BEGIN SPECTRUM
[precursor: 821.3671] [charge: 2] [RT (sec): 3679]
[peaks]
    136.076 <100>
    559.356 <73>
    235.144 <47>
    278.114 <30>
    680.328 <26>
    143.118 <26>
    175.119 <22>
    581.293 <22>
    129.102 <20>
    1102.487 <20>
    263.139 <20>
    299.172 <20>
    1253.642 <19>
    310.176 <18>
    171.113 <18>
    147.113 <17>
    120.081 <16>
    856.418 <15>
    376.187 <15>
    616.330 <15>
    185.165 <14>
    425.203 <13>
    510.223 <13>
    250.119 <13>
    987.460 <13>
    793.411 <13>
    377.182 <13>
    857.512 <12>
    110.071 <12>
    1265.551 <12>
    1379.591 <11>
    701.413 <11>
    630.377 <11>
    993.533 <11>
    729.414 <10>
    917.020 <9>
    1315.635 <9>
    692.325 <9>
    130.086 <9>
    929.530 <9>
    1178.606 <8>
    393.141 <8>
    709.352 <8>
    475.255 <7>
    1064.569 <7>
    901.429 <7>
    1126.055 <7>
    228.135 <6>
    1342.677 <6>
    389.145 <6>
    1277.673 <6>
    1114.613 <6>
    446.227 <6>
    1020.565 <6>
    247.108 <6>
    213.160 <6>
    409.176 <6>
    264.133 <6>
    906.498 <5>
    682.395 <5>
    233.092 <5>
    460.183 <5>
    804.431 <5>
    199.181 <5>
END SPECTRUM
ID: VYNYDMFQGVDYK
Probability: 99%
Other possibilities: none close
Modified residues: none
Mass error: +0.9 ppm
Explained intensity: 42%
Residues the ladder does not order: V1-Y2, G9-V10
Peak identities: {"120.08": "immonium F", "129.10": "y(1)-H2O", "130.09": "y(1)-NH3", "136.08": "immonium Y", "147.11": "y(1)", "235.14": "a(2)", "263.14": "b(2)", "310.18": "y(2)", "377.18": "b(3)", "393.14": "NYD internal", "425.20": "y(3)", "581.29": "y(5)", "692.33": "y(6)-NH3", "709.35": "y(6)", "856.42": "y(7)", "987.46": "y(8)", "1102.49": "y(9)", "1265.55": "y(10)", "1379.59": "y(11)"}
Probable second peptide in the scan: VINYLRDYYDQYGVAPMVRK, charge 3, m/z 821.75; its peaks: b(2) 213.16, y(5) 630.38, y(6) 701.41, y(9) 1020.57, b(10) 1315.64

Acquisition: Cleavage enzyme: trypsin. MS instrument: Orbitrap Exploris 480 | fragmentation: HCD.